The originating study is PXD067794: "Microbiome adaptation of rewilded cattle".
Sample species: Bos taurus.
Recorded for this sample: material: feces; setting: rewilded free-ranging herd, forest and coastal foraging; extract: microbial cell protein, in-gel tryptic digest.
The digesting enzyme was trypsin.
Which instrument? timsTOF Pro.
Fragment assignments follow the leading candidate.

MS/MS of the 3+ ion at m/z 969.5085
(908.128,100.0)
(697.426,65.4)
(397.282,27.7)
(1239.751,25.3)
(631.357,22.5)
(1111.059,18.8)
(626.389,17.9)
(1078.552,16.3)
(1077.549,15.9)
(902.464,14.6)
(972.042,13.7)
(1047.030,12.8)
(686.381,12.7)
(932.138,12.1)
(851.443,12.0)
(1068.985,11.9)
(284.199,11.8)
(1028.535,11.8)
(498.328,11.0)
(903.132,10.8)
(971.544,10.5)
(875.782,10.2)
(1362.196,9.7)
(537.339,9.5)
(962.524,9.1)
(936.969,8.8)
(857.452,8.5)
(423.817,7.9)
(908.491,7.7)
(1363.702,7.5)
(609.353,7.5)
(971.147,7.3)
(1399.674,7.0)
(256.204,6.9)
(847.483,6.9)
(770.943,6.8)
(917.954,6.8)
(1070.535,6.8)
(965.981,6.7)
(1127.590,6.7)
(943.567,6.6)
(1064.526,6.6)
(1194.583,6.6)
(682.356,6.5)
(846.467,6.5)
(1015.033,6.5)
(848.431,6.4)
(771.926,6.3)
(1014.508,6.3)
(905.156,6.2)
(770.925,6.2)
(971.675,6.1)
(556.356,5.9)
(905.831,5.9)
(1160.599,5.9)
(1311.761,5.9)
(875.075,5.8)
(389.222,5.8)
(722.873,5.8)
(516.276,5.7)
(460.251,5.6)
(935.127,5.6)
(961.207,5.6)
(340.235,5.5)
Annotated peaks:
m/z 631.357: y5
m/z 851.443: y7
m/z 1078.552: y9
m/z 1111.059: y20^2+
m/z 1160.599: y21^2+
m/z 875.782: y24^3+
m/z 908.128: y25^3+
m/z 516.276: b5
m/z 686.381: b7
m/z 902.464: b9
m/z 857.452: b17^2+
m/z 1028.535: b20^2+
Rank 1: IAPSFAVESIEDALKAADNIGYPVM[+15.9949]IR [very likely]
Molecular formula: C130H208N32O41S; Calculated mass: 2905.4895 Da; Taxon: Bos taurus; Stretches of unproven order: I1-A2, S4-F5, E8-S9, I10-A17, N19-I20, G21-Y22, P23-R27